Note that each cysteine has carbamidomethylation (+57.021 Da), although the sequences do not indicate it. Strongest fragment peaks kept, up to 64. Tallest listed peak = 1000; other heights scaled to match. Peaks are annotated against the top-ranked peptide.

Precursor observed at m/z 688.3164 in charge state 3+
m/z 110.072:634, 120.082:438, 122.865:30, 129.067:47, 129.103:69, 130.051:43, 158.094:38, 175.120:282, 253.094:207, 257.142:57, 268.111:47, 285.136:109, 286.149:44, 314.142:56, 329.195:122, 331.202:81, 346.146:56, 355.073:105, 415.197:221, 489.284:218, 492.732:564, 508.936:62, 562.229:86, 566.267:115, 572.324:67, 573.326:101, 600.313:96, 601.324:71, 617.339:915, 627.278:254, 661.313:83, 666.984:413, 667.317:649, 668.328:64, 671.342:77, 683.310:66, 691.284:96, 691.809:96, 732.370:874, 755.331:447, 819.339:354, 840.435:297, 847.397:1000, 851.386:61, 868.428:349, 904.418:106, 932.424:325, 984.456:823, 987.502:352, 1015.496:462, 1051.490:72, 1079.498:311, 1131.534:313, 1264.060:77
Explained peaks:
Imm-H: 110.07
Imm-F: 120.08
y1-17: 158.09
y1: 175.12
internal HD: 253.09
internal FH-28: 257.14
internal FH: 285.14
b2: 286.15
b5^2: 346.15
b3: 415.20
y5: 489.28
y9^2: 492.73
b4: 562.23
y10^2: 566.27
y6-17: 600.31
y6: 617.34
b5-64: 627.28
p-64^3: 666.98
p-64^3 13C: 667.32
b5: 691.28
y7: 732.37
b6: 819.34
y8: 847.40
b7-64: 868.43
b7: 932.42
y9: 984.46
b8-64: 1015.50
a8: 1051.49
b8: 1079.50
y10: 1131.53
Match: REEM(+15.99)EQLFHDDQGGVTR (near certain, 99%)
Chemical formula: C84H131N27O32S; Error: +4.8 ppm; Explained intensity: 80%; Backbone bonds with an ion: 12 of 16; Protein match: Thyroid receptor-interacting protein 11 (TRIP11, Q15643); Protein positions: 1814-1830; Precursor neutral mass: 2061.927 Da

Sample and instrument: The biological source of the sample is Homo sapiens. Cleavage enzyme: trypsin. Fragmentation | HCD.